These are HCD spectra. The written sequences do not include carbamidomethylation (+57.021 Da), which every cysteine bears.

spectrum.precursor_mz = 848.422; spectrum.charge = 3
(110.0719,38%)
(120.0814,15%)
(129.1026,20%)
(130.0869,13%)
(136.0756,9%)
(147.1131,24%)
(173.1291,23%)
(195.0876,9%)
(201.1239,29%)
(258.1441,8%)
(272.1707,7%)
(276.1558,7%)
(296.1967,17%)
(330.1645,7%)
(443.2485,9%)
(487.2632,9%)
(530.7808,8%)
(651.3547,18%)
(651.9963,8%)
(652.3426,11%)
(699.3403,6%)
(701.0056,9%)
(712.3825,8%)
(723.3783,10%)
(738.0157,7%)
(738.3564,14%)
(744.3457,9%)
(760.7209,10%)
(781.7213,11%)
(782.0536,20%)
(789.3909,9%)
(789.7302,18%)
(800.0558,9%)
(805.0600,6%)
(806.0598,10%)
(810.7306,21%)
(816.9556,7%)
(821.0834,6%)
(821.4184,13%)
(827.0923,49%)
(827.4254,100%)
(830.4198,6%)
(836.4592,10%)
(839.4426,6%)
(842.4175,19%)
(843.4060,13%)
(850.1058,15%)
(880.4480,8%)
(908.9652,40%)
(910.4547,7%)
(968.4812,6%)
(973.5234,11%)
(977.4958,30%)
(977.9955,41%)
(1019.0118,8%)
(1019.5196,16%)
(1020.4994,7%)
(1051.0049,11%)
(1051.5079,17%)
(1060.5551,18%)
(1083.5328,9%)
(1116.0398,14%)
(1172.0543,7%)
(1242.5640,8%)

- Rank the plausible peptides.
  #1 ISIEM[+15.9949]HGTLEDQLSHLRQYEK - firm

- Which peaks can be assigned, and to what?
  110.0719: imm(H), 129.1026: y(1)-H2O, 130.0869: y(1)-NH3, 136.0756: imm(Y), 147.1131: y(1), 173.1291: a(2), 195.0876: int. HG, 201.1239: b(2), 258.1441: y(2)-H2O, 276.1558: y(2), 296.1967: b(3)-H2O, 330.1645: int. SIE, 443.2485: b(4), 487.2632: y(7)(2+), 530.7808: y(8)(2+), 651.3547: y(10)(2+), 723.3783: y(5), 781.7213: y(19)(3+), 782.0536: y(19)(3+)+i, 810.7306: y(20)(3+), 821.4184: y(13)-NH3(2+), 827.0923: precursor-CH4SO(3+), 827.4254: precursor-CH4SO(3+)+i, 836.4592: y(6), 842.4175: precursor-H2O(3+), 880.4480: y(14)(2+), 908.9652: y(15)(2+), 968.4812: y(16)-H2O(2+), 973.5234: y(7), 977.4958: y(16)(2+), 977.9955: y(16)(2+)+i, 1019.0118: y(17)-CH4SO(2+), 1019.5196: y(17)-CH4SO(2+)+i, 1051.0049: y(17)(2+), 1051.5079: y(17)(2+)+i, 1060.5551: y(8), 1242.5640: b(11)